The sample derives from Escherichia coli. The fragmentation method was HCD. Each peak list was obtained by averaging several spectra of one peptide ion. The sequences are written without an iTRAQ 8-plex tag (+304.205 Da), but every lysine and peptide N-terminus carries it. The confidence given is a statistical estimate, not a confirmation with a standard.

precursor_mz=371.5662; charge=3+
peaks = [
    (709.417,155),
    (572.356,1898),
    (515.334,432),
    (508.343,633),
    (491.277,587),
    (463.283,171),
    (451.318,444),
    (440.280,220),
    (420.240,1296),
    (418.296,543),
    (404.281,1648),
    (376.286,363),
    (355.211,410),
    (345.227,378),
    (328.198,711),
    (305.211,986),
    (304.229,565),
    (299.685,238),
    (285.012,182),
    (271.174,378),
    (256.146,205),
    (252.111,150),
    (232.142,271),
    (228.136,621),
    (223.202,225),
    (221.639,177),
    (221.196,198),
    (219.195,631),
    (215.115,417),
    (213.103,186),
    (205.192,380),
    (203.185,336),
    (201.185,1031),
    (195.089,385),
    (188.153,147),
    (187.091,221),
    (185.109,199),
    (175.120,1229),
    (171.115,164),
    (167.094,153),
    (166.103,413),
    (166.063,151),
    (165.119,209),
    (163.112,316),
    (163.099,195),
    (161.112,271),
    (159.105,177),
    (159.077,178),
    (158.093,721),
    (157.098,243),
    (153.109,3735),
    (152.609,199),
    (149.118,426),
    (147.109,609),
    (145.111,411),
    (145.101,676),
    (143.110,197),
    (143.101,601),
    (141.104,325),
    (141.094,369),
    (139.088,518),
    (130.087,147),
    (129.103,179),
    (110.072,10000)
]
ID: VHGGILGR [high, 99%]
Mods: only the fixed ones
Molecular formula: C42[13C]7H85N16[15N]O12
Calculated monoisotopic mass: 1111.6769 Da
Share of listed intensity explained: 53%
Protein: Bifunctional purine biosynthesis protein PurH (purH, P15639)
Protein positions: 75-82
Species: Escherichia coli
Ions assigned:
| m/z | ion |
|---|---|
| 110.072 | imm H |
| 158.093 | y1-NH3 |
| 167.094 | HG-CO internal |
| 171.115 | GI internal |
| 175.120 | y1 |
| 195.089 | HG internal |
| 215.115 | y2-NH3 |
| 228.136 | GGI internal |
| 232.142 | y2 |
| 252.111 | HGG internal |
| 271.174 | b2++ |
| 299.685 | b3++ |
| 305.211 | whole tag |
| 328.198 | b4++ |
| 345.227 | y3 |
| 355.211 | y7++ |
| 376.286 | a1 |
| 404.281 | b1 |
| 515.334 | y5 |
| 572.356 | y6 |
| 709.417 | y7 |